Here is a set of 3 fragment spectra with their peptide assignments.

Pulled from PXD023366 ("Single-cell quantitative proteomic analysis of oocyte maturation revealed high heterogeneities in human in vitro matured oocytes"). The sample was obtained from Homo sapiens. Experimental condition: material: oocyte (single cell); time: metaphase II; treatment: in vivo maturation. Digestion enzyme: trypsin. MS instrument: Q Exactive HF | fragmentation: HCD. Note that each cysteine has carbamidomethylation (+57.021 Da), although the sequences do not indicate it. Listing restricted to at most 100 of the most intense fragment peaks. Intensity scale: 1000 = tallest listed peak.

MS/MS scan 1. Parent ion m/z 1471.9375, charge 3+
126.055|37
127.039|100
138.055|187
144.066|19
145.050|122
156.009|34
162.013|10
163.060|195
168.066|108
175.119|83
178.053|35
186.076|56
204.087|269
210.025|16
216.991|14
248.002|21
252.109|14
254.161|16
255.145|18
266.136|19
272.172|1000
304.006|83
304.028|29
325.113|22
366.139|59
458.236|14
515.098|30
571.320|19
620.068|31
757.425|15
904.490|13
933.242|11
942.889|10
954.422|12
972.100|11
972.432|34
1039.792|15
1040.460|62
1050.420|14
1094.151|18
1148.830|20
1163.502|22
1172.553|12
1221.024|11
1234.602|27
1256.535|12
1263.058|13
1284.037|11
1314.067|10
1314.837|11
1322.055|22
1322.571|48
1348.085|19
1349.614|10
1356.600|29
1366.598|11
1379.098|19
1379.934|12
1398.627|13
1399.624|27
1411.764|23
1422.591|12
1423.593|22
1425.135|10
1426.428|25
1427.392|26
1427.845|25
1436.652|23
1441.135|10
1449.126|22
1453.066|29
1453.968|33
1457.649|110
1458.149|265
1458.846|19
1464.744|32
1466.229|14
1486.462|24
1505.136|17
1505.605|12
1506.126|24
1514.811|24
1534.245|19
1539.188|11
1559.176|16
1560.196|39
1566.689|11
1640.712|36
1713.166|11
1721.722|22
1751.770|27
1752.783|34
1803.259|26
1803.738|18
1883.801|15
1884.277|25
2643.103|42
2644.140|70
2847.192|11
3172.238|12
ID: HNN(HexNAc2Hex8)DTQHIWESDSNEFSVIADPR 90%
Monoisotopic mass: 4412.7821 Da; Error: +1.9 ppm; Intensity explained: 55%; Backbone bonds with an ion: 10 of 22; Protein's organism: Homo sapiens
Peaks accounted for:
138.055,oxonium HexNAc fragment
144.066,oxonium HexNAc fragment
168.066,oxonium HexNAc-2H2O
175.119,y1
186.076,oxonium HexNAc-H2O
204.087,oxonium HexNAc
252.109,b2
254.161,y2-H2O
255.145,y2-NH3
272.172,y2
366.139,oxonium HexHexNAc
458.236,y4
571.320,y5
757.425,y7
904.490,y8
972.100,Y1^3
972.432,Y1^3+i
1039.792,Y2^3
1234.602,y11
1436.652,y13
1457.649,Y1^2
1458.149,Y1^2+i
1559.176,Y2^2
1751.770,y15
1752.783,y15+i

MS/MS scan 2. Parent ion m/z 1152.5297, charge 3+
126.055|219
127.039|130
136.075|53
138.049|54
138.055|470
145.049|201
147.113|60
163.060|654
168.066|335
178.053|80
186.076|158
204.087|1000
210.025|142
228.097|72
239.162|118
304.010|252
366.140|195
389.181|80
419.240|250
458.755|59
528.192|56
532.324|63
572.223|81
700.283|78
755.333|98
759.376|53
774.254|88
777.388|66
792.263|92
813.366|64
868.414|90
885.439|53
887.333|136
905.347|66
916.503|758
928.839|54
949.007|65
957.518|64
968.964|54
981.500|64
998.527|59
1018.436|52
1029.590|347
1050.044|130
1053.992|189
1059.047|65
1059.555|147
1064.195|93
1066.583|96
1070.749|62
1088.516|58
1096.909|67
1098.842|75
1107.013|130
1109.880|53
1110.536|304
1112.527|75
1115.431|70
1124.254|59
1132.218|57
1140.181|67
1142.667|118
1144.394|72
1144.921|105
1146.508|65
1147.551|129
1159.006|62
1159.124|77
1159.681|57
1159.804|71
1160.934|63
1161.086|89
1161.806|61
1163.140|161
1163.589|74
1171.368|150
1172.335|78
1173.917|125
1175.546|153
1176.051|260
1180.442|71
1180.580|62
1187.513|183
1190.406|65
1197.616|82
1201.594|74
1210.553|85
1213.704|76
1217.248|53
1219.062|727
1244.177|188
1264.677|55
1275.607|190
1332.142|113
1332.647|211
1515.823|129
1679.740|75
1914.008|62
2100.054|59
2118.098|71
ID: QGN(HexNAc2Hex7)VSSQAILPTWLPFR at M+1 90%
Monoisotopic mass: 3453.5444 Da; Intensity explained: 35%; Backbone bonds with an ion: 7 of 16; Protein's organism: Homo sapiens
Peaks accounted for:
138.055,oxonium HexNAc fragment
168.066,oxonium HexNAc-2H2O
186.076,oxonium HexNAc-H2O
204.087,oxonium HexNAc
366.140,oxonium HexHexNAc
419.240,y3
458.755,y7^2
528.192,oxonium Hex2HexNAc
532.324,y4
755.333,b8-NH3
868.414,b9-NH3
885.439,b9
916.503,y7
957.518,Y0^2
981.500,b10-NH3
998.527,b10
1029.590,y8
1059.047,Y1^2
1059.555,Y1^2+i
1142.667,y9
1213.704,y10
1515.823,y13
1914.008,Y0

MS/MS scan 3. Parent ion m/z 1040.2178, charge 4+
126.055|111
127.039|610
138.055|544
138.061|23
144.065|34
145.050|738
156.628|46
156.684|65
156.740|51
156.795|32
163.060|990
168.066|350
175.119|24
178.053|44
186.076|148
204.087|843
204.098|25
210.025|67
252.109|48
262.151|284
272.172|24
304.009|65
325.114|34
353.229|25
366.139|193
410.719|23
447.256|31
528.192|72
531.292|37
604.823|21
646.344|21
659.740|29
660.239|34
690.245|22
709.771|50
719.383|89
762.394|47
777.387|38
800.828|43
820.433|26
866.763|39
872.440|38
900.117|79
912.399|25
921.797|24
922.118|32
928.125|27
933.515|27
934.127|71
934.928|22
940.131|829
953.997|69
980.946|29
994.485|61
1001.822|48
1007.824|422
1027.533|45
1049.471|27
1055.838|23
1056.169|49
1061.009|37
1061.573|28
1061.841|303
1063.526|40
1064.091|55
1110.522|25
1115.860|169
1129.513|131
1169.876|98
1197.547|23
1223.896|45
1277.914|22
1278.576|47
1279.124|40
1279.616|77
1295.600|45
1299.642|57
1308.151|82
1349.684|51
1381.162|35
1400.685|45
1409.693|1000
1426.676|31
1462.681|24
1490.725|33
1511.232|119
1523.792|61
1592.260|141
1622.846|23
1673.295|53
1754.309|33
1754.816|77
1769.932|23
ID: VPRPGPDTLQFTVDVFHFAN(HexNAc2Hex7)DSR at M+2 90%
Monoisotopic mass: 4154.8213 Da; Intensity explained: 58%; Backbone bonds with an ion: 13 of 22
Peaks accounted for:
138.055,oxonium HexNAc fragment
144.065,oxonium HexNAc fragment
168.066,oxonium HexNAc-2H2O
175.119,y1
186.076,oxonium HexNAc-H2O
204.087,oxonium HexNAc
262.151,y2
353.229,b3
366.139,oxonium HexHexNAc
410.719,b8^2
528.192,oxonium Hex2HexNAc
531.292,b10^2
604.823,b11^2
646.344,b12-H2O^2
719.383,b7
762.394,b14^2
820.433,b8
872.440,Y0^3
933.515,b9
940.131,Y1^3
953.997,b17^2
1007.824,Y2^3
1027.533,b18^2
1061.573,b10
1061.841,Y3^3
1115.860,Y4^3
1169.876,Y5^3
1308.151,Y0^2
1409.693,Y1^2
1511.232,Y2^2
1523.792,b14
1592.260,Y3^2
1622.846,b15
1673.295,Y4^2
1754.309,Y5^2
1754.816,Y5^2+i
1769.932,b16